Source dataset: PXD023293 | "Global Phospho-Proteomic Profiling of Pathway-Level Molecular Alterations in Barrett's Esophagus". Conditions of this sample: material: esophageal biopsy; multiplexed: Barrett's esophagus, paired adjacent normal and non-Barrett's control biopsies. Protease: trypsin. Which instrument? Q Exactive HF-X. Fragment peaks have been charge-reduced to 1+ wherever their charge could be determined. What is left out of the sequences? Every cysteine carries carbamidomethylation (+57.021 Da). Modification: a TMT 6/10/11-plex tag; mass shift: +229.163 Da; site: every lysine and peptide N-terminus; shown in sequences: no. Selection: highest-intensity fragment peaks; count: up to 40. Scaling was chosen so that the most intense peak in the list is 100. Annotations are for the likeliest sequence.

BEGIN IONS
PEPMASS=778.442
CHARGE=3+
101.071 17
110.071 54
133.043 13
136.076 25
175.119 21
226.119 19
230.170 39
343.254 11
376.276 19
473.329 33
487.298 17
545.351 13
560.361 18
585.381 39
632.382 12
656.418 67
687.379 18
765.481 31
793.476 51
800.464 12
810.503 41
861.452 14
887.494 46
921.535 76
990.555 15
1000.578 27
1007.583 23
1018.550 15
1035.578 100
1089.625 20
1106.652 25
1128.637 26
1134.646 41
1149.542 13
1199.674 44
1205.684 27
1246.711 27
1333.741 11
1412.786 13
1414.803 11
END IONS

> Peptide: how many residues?
19 residues.

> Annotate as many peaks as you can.
b7: 1035.578
b6: 921.535
b4: 656.418
Imm-H: 110.071
b5: 793.476
y8: 887.494
y11: 1199.674
b8: 1134.646
intact tag: 230.170
b3: 585.381
a5: 765.481
b9: 1205.684
y9: 1000.578
y10: 1128.637
a8: 1106.652
a7: 1007.583
y1: 175.119
y6: 687.379
y4: 487.298
Imm-Q: 101.071
b7-NH3: 1018.550
y13: 1412.786
y7: 800.464
b1: 343.254
b10: 1333.741

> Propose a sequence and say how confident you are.
ILEAHQNVAQLSLAEAQLR
Certainty: firm

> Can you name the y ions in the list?
y1, y4, y6, y7, y8, y9, y10, y11 and y13.

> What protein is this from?
Fermitin family homolog 3 (FERMT3, Q86UX7), residues 524 to 542.